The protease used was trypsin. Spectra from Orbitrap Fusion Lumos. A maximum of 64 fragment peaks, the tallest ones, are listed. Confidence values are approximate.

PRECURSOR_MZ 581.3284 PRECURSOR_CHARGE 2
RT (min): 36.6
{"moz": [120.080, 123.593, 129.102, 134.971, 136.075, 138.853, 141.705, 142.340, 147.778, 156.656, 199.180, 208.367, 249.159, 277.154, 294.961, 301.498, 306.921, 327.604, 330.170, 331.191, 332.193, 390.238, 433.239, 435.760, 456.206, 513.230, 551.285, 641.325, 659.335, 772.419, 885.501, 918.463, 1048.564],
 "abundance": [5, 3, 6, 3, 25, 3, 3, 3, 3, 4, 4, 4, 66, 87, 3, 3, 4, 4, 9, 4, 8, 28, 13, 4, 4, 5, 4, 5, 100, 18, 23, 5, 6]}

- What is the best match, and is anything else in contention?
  {"IYLLPETQGK": "near certain"}

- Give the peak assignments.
  332.193 y3, 433.239 y4, 659.335 y6, 330.170 y6²⁺, 772.419 y7, 885.501 y8, 1048.564 y9, 277.154 b2, 390.238 b3, 129.102 y1-H2O, 641.325 y6-H2O, 249.159 a2, 456.206 PETQ internal, 513.230 PETQG internal, 136.075 imm. Y

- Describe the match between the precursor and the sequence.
  Theoretical m/z = 581.3293, thus error = -1.6 ppm.

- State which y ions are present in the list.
  y3, y4, y6, y7, y8 and y9.